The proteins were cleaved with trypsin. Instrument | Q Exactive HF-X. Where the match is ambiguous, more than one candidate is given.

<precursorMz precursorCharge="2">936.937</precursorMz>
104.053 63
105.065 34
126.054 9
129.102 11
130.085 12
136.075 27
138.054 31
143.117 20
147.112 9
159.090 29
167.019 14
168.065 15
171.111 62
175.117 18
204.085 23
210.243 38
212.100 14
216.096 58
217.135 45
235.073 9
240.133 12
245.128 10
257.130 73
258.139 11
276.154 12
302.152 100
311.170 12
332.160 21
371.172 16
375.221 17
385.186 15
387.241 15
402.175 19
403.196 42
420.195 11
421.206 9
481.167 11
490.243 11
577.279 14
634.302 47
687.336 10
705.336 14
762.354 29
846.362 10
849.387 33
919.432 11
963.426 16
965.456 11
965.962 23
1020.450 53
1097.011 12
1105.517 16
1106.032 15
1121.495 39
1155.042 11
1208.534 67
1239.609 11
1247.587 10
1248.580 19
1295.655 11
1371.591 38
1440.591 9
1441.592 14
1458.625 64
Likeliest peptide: VAMISYSTGNSGAGSDVEK [0.99]
Elemental formula: C77H125N21O31S; Calculated monoisotopic mass: 1871.8571 Da; Explained intensity: 63%; Neutral mass: 1871.859 Da
Peak labels:
- 104.053: imm(M)
- 129.102: y1-H2O
- 130.085: y1-NH3
- 136.075: imm(Y)
- 143.117: a2
- 147.112: y1
- 171.111: b2
- 216.096: internal SGA
- 217.135: internal MI-CO
- 245.128: internal MI
- 258.139: y2-H2O
- 276.154: y2
- 302.152: b3
- 332.160: internal MIS
- 375.221: y3
- 403.196: internal AMIS
- 490.243: y4
- 577.279: y5
- 634.302: y6
- 687.336: y7-H2O
- 705.336: y7
- 762.354: y8
- 849.387: y9
- 963.426: y10
- 1020.450: y11
- 1121.495: y12
- 1208.534: y13
- 1371.591: y14
- 1440.591: y15-H2O
- 1441.592: y15-NH3
- 1458.625: y15